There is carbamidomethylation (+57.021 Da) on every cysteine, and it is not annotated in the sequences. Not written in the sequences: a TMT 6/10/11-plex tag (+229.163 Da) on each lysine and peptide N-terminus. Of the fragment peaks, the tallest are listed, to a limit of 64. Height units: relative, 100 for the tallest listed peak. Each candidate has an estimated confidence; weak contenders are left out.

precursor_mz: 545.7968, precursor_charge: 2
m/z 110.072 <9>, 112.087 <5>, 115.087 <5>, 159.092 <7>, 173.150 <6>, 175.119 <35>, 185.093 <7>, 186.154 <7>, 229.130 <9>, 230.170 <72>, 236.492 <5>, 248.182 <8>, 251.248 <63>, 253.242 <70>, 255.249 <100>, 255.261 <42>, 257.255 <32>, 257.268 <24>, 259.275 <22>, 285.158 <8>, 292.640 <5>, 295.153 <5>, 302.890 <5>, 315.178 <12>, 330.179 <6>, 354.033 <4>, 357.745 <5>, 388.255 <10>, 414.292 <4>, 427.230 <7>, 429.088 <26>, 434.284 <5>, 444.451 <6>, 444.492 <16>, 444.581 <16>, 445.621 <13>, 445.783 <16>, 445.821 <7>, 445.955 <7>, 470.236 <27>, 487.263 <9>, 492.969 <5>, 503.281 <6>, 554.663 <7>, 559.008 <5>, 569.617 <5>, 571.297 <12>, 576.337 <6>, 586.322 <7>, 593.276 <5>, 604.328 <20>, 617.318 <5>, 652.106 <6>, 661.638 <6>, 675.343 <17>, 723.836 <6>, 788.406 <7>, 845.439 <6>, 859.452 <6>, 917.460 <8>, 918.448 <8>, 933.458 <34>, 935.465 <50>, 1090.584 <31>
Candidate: WSTPSGAR
Match probability: 0.98
Elemental formula: C45[13C]4H76N13[15N]O14
Calculated mass: 1089.5770 Da
Precursor mass error: +1.9 ppm
Bond coverage: 6 of 7
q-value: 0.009
Precursor neutral mass: 1089.579 Da
Peak identities:
ion	m/z
y1 +R	175.119
y5	487.263
y7 +ST	675.343
b2 +WS	503.281
b3 +T	604.328
b5 +PS	788.406
b6 +G	845.439
y2-NH3	229.130
y5-NH3	470.236
b3-H2O	586.322
a1	388.255
a3	576.337
precursor	1090.584
Imm-R-NH3	112.087
Imm-W	159.092
intact tag	230.170

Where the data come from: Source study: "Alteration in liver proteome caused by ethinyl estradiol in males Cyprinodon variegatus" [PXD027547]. Sample source (organism): Cyprinodon variegatus. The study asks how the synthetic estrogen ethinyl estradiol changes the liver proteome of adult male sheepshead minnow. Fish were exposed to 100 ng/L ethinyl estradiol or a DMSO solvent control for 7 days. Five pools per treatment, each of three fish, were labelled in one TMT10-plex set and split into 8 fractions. Experimental condition: run type: fraction series; material: liver; sex: male; TMT mix: 5 ethinyl estradiol 100 ng/L pools and 5 solvent control (DMSO) pools; time: 7 days exposure. The proteins had been digested by trypsin. Acquired on LTQ Orbitrap Elite.